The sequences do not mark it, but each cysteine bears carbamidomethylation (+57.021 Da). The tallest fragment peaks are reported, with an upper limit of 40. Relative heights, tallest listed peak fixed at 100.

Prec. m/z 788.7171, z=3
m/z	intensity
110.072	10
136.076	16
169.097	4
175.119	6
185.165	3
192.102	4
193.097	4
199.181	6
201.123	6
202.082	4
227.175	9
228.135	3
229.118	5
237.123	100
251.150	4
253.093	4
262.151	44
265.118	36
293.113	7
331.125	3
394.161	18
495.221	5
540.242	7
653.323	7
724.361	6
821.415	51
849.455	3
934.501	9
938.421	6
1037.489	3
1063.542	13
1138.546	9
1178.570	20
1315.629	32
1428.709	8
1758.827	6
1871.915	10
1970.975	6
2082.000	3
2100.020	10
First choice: TYEVLNSELHDELPALYDSR (confidence 99%)
PTMs: none
Elemental formula: C104H158N26O37
Theoretical neutral mass: 2363.1281 Da
Precursor error: +0.6 ppm
Cleavages seen: 15 of 19
Order not fixed by the main ion series: T1-Y2, N6-E8, Y17-D18
Labelled peaks: y1 (175.12), y2 (262.15), y4 (540.24), y5 (653.32), y6 (724.36), y7 (821.42), y8 (934.50), y9 (1063.54), y10 (1178.57), y11 (1315.63), y12 (1428.71), y15 (1758.83), y16 (1871.92), y17 (1970.98), y18 (2100.02), b2 (265.12), b3 (394.16), y18-18 (2082.00), a2 (237.12), PA internal (169.10), EV-28 internal (201.12), NS internal (202.08), LN internal (228.14), EV internal (229.12), LH internal (251.15), HD internal (253.09), YE internal (293.11), NSE internal (331.13), ELHD internal (495.22), immonium H (110.07), immonium Y (136.08)

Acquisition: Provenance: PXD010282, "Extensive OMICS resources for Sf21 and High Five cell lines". The study's record names Spodoptera frugiperda and Trichoplusia ni. Conditions of this sample: strain: Sf21; material: cells; extract: tryptic peptides, high pH reversed-phase prefractionated; method: MaxQuant Andromeda peak list, HCD FTMS. Digestion of the proteins employed trypsin. These are deconvoluted peaks, so an ion of higher charge, the precursor included, can appear at its 1+ m/z.